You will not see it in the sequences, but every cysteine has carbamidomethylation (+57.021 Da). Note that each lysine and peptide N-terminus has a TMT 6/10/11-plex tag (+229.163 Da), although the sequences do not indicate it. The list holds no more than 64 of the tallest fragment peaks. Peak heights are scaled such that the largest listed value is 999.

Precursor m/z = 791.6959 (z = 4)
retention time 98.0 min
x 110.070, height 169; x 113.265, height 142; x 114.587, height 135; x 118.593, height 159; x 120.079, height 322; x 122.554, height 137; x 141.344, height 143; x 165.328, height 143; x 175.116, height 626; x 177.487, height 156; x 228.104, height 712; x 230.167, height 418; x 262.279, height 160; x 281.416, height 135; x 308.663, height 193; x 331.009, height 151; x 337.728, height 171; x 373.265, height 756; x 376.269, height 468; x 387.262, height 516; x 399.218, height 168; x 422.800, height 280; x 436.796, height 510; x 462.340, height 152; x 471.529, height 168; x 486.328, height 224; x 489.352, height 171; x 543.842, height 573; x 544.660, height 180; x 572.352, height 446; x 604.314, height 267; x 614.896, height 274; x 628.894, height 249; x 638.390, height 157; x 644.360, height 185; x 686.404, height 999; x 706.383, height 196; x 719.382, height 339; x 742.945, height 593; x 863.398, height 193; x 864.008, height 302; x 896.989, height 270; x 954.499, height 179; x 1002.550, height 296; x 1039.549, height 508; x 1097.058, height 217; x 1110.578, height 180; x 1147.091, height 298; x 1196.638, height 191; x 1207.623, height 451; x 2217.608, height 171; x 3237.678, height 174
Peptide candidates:
- KSVVVN[Deamidated]GIDLLENVPPRTENELLR (prob. 99%)
Modified residues: deamidation on N6
Calculated monoisotopic mass: 3162.8018 Da
Precursor error: -14.9 ppm
Explained intensity: 55%
Bonds covered: 12 of 23
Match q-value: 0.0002
Taxon: Mus musculus
Precursor neutral mass: 3162.754 Da
Order not shown by the fragments: K1-S2, L11-E12, N13-E19, N20-L23
Peak labels: 175.12 y1 +R, 644.36 y5, 719.38 y12++, 896.99 y15++ +LLE, 954.50 y16++ +D, 1039.55 y18++ +GI, 1097.06 y19++ +N[Deamidated], 337.73 b2++ +KS, 387.26 b3++ +V, 436.80 b4++ +V, 486.33 b5++ +V, 543.84 b6++ +N[Deamidated], 572.35 b7++ +G, 628.89 b8++ +I, 686.40 b9++ +D, 742.95 b10++ +L, 864.01 b12++ +LE, 1110.58 y9-NH3, 1207.62 y10-NH3, 604.31 y10-NH3++, 399.22 int(GIDL), 230.17 cleaved tag

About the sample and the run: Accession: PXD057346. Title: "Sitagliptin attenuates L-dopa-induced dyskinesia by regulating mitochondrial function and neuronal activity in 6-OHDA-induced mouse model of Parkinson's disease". Derived from Mus musculus. Experimental condition: run type: fraction series; material: striatum; mixed conditions: vehicle + L-dopa and sitagliptin + L-dopa; fraction: fraction 07. Protease used: trypsin. The instrument in this experiment was Orbitrap Exploris 240; ions were fragmented by HCD.